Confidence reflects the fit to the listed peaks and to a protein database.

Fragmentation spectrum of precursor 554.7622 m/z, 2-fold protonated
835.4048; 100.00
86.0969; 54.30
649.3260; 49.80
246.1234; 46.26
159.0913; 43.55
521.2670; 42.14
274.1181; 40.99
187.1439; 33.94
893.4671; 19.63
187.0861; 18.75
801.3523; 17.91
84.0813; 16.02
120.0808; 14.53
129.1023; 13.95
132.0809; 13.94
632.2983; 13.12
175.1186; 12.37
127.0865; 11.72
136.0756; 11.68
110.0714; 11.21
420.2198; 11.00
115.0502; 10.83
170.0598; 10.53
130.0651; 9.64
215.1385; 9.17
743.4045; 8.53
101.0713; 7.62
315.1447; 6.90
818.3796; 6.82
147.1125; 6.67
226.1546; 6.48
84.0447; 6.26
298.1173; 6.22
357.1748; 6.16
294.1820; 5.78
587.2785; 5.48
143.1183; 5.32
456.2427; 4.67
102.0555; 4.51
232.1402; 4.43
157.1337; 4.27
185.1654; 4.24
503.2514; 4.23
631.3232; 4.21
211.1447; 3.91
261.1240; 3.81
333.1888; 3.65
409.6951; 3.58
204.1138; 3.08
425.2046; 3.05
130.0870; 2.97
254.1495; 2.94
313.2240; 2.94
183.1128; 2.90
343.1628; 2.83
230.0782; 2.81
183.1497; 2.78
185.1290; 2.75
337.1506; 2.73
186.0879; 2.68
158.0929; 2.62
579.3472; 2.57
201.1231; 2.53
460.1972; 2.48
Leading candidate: SWWQTSTGR, 0.99
PTMs: none
Elemental formula: C49H69N15O15
Calculated monoisotopic mass: 1107.5098 Da
Precursor mass error: +0.1 ppm
Bond coverage: 7 of 8
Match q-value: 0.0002
Source protein: Lipid A deacylase PagL (pagL, Q9HVD1)
Residues: 51-59
Protein's organism: Pseudomonas aeruginosa
Precursor neutral mass: 1107.510 Da
Explained peaks: 175.1186 (y1+), 232.1402 (y2+), 333.1888 (y3+), 420.2198 (y4+), 521.2670 (y5+), 649.3260 (y6+), 835.4048 (y7+), 274.1181 (b2+), 460.1972 (b3+), 158.0929 (y1-NH3+), 503.2514 (y5-H2O+), 632.2983 (y6-NH3+), 818.3796 (y7-NH3+), 409.6951 (y7-NH3++), 246.1234 (a2+), 315.1447 (int WQ), 84.0447 (immonium Q-NH3), 101.0713 (immonium Q), 159.0913 (immonium W)

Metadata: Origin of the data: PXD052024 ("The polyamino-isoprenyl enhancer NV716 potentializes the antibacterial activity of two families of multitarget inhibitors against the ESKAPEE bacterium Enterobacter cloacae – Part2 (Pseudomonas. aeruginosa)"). Species sampled: Pseudomonas aeruginosa BWHPSA046. Conditions of this sample: strain: PAO1; material: total cell lysate; extract: streptavidin enrichment of desthiobiotin-clicked proteins. The enzyme used for digestion was trypsin. The measurements were made on Q Exactive Plus. Note that fragments of known charge are reported as if singly charged.